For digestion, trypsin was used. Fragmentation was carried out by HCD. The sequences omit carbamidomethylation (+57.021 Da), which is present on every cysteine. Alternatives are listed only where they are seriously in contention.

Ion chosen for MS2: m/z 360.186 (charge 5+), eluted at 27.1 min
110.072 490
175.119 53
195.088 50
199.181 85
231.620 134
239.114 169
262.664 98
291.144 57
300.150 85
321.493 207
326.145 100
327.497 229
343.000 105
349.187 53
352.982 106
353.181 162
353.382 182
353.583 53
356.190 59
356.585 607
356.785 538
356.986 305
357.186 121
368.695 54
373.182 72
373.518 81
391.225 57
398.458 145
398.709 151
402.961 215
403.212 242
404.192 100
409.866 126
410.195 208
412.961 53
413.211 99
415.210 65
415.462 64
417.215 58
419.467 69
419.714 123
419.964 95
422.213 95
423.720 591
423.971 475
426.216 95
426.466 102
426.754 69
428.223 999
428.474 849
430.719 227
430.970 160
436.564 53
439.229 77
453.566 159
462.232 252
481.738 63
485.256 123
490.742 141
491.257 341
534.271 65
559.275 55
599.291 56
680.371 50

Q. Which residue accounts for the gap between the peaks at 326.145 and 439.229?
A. Here the gap is 113.084, a match for leucine or isoleucine (L/I) with its residue mass of 113.084.

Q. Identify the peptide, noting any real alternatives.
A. {"STHLLQHHMIHTGER": 0.99}

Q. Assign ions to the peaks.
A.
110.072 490 Imm-H
175.119 53 y1
195.088 50 n/a
199.181 85 n/a
231.620 134 y4++
239.114 169 n/a
262.664 98 n/a
291.144 57 y5-H2O++
300.150 85 y5++
321.493 207 n/a
326.145 100 b3
327.497 229 y8+++
343.000 105 n/a
349.187 53 n/a
352.982 106 n/a
353.181 162 n/a
353.382 182 n/a
353.583 53 n/a
356.190 59 n/a
356.585 607 precursor-H2O^5
356.785 538 precursor-NH3^5
356.986 305 precursor-NH3^5 13C
357.186 121 precursor-NH3^5 13C2
368.695 54 n/a
373.182 72 y9+++
373.518 81 y9+++ 13C
391.225 57 n/a
398.458 145 n/a
398.709 151 n/a
402.961 215 n/a
403.212 242 n/a
404.192 100 n/a
409.866 126 n/a
410.195 208 n/a
412.961 53 n/a
413.211 99 y7-H2O++
415.210 65 n/a
415.462 64 n/a
417.215 58 n/a
419.467 69 n/a
419.714 123 n/a
419.964 95 n/a
422.213 95 y7++
423.720 591 n/a
423.971 475 n/a
426.216 95 n/a
426.466 102 n/a
426.754 69 n/a
428.223 999 n/a
428.474 849 n/a
430.719 227 n/a
430.970 160 n/a
436.564 53 n/a
439.229 77 b4
453.566 159 y11+++
462.232 252 y4
481.738 63 y8-H2O++
485.256 123 n/a
490.742 141 y8++
491.257 341 y12+++
534.271 65 b9-H2O++
559.275 55 y9++
599.291 56 y5
680.371 50 b6

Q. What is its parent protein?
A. Zinc finger protein 264 (ZNF264, O43296), residues 243 to 257.

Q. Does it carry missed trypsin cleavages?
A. No missed cleavages.

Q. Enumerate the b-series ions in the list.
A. b3, b4 and b6.